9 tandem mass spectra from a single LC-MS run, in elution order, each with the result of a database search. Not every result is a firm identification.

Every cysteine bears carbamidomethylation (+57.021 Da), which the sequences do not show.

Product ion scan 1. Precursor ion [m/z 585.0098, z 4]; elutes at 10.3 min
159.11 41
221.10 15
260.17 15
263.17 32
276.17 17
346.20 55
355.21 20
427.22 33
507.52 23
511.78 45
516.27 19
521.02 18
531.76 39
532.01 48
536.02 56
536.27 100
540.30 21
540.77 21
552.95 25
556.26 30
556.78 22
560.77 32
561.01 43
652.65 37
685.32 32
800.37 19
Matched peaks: no assignments
Candidate peptides: no reliable match
Observed mass: 2336.010 Da

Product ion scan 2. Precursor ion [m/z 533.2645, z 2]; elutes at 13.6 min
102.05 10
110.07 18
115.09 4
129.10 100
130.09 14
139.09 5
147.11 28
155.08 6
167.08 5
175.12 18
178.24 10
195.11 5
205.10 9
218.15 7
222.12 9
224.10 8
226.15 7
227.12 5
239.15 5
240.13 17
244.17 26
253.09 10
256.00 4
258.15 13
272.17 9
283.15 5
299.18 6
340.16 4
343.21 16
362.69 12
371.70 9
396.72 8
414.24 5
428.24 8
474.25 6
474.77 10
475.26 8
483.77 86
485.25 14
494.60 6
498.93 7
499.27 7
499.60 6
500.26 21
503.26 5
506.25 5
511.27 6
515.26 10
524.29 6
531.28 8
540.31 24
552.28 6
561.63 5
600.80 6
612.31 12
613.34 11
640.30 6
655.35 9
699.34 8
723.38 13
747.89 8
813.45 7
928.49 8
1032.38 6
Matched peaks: no assignments
Candidate peptides: not identified
Observed mass: 1064.514 Da

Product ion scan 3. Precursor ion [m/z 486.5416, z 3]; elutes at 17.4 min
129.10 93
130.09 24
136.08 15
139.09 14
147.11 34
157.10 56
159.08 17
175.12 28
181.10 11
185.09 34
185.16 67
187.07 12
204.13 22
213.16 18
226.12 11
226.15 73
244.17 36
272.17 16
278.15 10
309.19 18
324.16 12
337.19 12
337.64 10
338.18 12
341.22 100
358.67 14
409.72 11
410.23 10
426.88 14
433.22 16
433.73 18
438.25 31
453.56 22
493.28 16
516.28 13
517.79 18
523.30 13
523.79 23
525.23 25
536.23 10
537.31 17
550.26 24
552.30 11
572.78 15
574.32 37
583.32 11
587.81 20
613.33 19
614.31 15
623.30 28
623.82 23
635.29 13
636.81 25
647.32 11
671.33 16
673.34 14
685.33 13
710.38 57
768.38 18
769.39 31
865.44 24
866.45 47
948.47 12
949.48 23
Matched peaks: no assignments
Candidate peptides: no peptide assigned
Observed mass: 1456.603 Da

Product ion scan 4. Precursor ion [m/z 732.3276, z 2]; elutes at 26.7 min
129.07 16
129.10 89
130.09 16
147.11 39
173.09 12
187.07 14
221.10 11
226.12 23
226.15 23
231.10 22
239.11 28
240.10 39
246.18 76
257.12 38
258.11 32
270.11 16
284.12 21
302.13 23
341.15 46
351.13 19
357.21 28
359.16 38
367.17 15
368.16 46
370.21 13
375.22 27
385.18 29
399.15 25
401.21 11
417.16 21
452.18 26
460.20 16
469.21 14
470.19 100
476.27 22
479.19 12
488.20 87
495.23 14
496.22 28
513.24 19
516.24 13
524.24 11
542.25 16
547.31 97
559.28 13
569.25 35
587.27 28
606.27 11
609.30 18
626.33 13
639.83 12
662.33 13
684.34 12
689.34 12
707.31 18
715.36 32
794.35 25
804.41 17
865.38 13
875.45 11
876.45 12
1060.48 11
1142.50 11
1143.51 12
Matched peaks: no assignments
Candidate peptides: none found
Observed mass: 1462.641 Da

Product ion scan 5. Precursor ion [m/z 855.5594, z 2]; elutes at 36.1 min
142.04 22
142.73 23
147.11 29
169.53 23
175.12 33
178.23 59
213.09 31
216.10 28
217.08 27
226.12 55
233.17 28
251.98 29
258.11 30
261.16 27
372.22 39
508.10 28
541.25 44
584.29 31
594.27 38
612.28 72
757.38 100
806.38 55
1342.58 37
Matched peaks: no assignments
Candidate peptides: unidentified
Observed mass: 1709.104 Da

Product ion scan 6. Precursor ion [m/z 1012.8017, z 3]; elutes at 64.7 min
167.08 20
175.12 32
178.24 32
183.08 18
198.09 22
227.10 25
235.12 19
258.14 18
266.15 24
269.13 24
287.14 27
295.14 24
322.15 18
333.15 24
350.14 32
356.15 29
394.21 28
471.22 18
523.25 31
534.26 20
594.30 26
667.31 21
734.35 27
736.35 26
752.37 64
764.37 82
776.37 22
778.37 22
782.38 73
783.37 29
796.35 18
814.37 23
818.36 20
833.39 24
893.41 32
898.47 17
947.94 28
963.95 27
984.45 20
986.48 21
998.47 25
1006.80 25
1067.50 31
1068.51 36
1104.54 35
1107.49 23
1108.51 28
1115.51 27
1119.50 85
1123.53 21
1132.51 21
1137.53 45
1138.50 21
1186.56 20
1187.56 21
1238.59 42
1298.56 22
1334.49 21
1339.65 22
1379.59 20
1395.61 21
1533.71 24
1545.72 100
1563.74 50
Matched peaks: no assignments
Candidate peptides: unassigned
Observed mass: 3035.383 Da

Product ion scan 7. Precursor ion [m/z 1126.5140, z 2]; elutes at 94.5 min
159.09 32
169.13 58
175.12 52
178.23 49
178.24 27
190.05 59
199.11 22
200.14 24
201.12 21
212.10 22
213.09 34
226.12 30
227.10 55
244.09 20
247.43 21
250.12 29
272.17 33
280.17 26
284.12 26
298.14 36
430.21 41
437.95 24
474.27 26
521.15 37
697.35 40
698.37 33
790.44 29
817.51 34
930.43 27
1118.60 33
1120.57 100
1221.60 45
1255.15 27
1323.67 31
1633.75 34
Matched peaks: no assignments
Candidate peptides: no reliable match
Observed mass: 2251.013 Da

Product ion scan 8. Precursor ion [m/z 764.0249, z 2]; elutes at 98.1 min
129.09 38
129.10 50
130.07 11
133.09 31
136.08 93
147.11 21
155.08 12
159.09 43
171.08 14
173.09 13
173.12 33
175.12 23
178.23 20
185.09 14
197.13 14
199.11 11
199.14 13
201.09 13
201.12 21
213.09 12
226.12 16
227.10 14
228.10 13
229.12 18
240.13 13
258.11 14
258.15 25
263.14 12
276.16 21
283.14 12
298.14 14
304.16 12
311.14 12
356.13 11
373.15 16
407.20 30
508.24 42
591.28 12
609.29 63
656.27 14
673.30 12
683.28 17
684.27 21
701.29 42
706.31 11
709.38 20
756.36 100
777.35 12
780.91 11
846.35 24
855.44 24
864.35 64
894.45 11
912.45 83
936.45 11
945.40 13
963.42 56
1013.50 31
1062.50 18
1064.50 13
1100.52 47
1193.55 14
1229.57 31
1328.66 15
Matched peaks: no assignments
Candidate peptides: no reliable match
Observed mass: 1526.035 Da
Several fragments fit a peptide of similar m/z: WGEAGAEYVVESTGVFTTMEK/3 at m/z 764.36, with 147.11 = y1, 276.16 = y2, 373.15 = b3, 407.20 = y3, 508.24 = y4, 609.29 = y5, 701.29 = b7, 756.36 = y6, 864.35 = b8, 912.45 = y8, 963.42 = b9, 1013.50 = y9, 1062.50 = b10, 1100.52 = y10, 1229.57 = y11

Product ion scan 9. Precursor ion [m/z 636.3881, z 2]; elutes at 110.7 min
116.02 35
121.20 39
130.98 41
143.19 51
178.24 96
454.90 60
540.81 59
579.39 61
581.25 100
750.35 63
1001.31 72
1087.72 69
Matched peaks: 579.39 = b5
Candidate peptides:
#1 LRPVLRYQAR (prob. 40%)
Observed mass: 1270.762 Da

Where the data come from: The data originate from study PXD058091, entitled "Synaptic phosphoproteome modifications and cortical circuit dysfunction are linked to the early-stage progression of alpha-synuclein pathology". Taxon: Mus musculus. Sample conditions: strain: C57; material: sensorimotor cortex homogenate; treatment: monomeric alpha-synuclein (control); time: 3 months post-injection; extract: phosphopeptide enrichment (PolyMAC). Proteolysis was carried out with trypsin. Measured on Orbitrap Fusion Lumos (HCD).